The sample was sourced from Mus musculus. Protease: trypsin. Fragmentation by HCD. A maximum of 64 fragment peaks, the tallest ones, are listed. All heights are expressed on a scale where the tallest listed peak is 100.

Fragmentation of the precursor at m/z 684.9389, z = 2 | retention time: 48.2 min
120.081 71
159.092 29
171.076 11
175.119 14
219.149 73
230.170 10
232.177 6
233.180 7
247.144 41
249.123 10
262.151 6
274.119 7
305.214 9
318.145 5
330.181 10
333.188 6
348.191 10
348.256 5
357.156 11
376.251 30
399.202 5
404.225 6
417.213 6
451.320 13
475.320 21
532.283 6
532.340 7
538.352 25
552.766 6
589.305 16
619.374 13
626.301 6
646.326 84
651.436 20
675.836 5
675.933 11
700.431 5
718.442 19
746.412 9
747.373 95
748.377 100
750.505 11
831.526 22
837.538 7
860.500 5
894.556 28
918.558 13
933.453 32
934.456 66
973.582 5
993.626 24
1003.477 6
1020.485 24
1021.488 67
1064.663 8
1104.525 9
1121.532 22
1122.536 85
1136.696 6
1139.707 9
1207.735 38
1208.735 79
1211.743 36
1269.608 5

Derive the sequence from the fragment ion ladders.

Converting the precursor at m/z 684.9389 (2+) to neutral mass gives 1367.863 Da.

Here is the y series, read from the C-terminus and starting from water plus a proton (19.018):
y1 451.320: +432.302 = K(+304.21)
y2 538.352: +87.032 = S
y3 651.436: +113.084 = L/I
y4 750.505: +99.069 = V
y5 837.538: +87.033 = S
y6 894.556: +57.018 = G
y7 993.626: +99.070 = V
From the last y ion to the whole peptide (MH+): 375.24 = A with the terminal +304.21

With a proton (1.007) as the starting point, the b ladder from the N-terminus reads:
b1 376.251: +375.244 = A with the terminal +304.21
b2 475.320: +99.069 = V
b3 532.340: +57.020 = G
b4 619.374: +87.034 = S
b5 718.442: +99.068 = V
b6 831.526: +113.084 = L/I
b7 918.558: +87.032 = S
Remaining mass between the last b ion and MH+ - H2O: 432.30 = K(+304.21)

The peptide matched here is (tmtpro)-AVGSVLSK(tmtpro); its mass is calculated as 1367.863 Da. Caveat: nothing in these steps tells L from I.

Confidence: very strong, 99%
Assigned peaks: {"y_1+ +K(tmtpro)": 451.320, "y_2+ +S": 538.352, "y_3+ +L": 651.436, "y_4+ +V": 750.505, "y_5+ +S": 837.538, "y_6+ +G": 894.556, "y_7+ +V": 993.626, "b_1+ +(tmtpro)-A": 376.251, "b_2+ +V": 475.320, "b_3+ +G": 532.340, "b_4+ +S": 619.374, "b_5+ +V": 718.442, "b_6+ +L": 831.526, "b_7+ +S": 918.558, "b_5-H2O+": 700.431, "a_1+": 348.256, "prec-H2O++": 675.933, "cleaved tag": 305.214}